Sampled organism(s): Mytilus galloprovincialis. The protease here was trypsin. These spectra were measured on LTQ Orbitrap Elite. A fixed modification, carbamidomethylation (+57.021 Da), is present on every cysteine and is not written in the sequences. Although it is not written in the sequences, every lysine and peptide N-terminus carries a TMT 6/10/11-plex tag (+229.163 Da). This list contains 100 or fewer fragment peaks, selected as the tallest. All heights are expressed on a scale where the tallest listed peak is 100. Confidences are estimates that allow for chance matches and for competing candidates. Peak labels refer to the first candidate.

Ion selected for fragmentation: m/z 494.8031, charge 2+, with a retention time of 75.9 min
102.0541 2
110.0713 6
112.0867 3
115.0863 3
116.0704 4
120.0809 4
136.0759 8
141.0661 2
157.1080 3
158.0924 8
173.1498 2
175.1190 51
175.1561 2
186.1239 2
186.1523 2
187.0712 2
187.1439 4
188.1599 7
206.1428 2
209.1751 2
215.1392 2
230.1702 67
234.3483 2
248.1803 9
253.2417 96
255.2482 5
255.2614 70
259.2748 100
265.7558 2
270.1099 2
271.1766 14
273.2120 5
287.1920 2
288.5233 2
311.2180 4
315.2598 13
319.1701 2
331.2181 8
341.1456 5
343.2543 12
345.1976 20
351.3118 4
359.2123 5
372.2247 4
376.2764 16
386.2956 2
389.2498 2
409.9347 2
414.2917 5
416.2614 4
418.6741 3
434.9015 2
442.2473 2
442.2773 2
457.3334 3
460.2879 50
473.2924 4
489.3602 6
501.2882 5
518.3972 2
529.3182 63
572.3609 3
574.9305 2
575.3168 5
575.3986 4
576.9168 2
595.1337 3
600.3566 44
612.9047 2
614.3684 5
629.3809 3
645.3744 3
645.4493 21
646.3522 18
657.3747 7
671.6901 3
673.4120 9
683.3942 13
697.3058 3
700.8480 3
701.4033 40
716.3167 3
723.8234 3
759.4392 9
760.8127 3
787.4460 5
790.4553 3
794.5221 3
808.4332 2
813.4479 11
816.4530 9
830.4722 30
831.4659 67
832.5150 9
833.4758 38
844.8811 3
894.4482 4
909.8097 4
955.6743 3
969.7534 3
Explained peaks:
175.1190	y1
389.2498	y3
460.2879	y4
575.3168	y5
646.3522	y6
343.2543	b1
414.2917	b2
529.3182	b3
600.3566	b4
701.4033	b5
157.1080	y1-18
158.0924	y1-17
271.1766	y2-17
372.2247	y3-17
442.2773	y4-18
683.3942	b5-18
315.2598	a1
386.2956	a2
572.3609	a4
673.4120	a5
112.0867	imm. R-17
230.1702	intact tag
Call: LADATIR (confident, 99%)
Monoisotopic mass: 987.5916 Da
Precursor mass error: +0.1 ppm
Protein match: Zonadhesin (MGAL_10B036615, A0A8B6D481)
Observed mass: 987.592 Da
Residues whose order the peaks leave open: none